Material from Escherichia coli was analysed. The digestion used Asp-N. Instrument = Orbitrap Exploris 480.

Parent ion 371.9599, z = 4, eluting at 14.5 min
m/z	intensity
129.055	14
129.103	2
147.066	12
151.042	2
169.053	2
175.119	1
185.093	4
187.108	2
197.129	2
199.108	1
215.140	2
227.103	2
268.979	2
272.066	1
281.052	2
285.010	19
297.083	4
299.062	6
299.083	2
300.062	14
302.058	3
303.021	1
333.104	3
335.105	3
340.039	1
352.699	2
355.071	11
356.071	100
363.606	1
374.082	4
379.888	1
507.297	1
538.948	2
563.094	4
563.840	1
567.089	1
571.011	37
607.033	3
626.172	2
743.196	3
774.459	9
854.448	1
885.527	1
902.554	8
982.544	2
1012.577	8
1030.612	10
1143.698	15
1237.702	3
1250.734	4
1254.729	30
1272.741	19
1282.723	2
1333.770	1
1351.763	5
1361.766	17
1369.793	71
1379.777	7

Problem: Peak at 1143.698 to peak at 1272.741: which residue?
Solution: The match is glutamate (E): gap 129.043, residue mass 129.043.

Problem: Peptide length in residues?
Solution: Number of residues: 12.

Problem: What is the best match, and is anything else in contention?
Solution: DPEIQKVKSRER
Chance of being right: 99%
Other contenders: none close

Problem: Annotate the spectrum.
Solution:
mz,ion
1369.793,y11
1254.729,y10-H2O
1272.741,y10
1143.698,y9
1030.612,y8
774.459,y6
902.554,y7
185.093,a2
507.297,y8-NH3^2
563.840,y9-NH3^2
175.119,y1
885.527,y7-NH3